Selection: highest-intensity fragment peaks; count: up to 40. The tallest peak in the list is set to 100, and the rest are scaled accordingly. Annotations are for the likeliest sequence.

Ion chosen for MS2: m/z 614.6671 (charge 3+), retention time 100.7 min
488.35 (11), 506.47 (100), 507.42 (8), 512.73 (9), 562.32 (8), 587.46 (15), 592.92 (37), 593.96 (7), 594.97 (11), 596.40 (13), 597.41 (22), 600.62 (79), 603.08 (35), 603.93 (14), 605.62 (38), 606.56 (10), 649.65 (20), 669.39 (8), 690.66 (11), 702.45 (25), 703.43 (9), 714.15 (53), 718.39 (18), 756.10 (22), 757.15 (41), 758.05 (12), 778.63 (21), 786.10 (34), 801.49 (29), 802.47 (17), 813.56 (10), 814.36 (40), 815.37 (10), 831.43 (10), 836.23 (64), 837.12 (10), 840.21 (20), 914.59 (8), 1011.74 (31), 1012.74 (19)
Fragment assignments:
488.35  y4
587.46  y5 +V
702.45  y6 +D
801.49  y7 +V
914.59  y8 +L
1011.74  y9 +P
506.47  y9(2+)
649.65  y12(2+) +TGK
714.15  y13(2+) +E
778.63  y14(2+) +E
836.23  y15(2+) +D
831.43  b7
802.47  y7 iso1
1012.74  y9 iso1
Call: (carb)-KDEETGKPLVDVILDK [weak, 55%]; or K(carb)DEETGKPLVDVILDK [very weak, 30%]
The site of the modification is ambiguous.
Source protein: 6-phosphogluconate dehydrogenase, NADP(+)-dependent, decarboxylating (gndA, P80859)
Position in protein: 241-256
Protein's organism: Bacillus subtilis
Observed mass: 1840.979 Da

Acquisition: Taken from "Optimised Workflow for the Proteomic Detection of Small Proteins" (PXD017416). The origin of the sample is Bacillus subtilis subsp. subtilis str. 168. Sample conditions: strain: 168 trp+; material: cells; extract: Lys-C digest; method: LTQ Orbitrap Elite, CID. Fragment ions were generated by CID. Fragment m/z values are accurate only to about 0.5.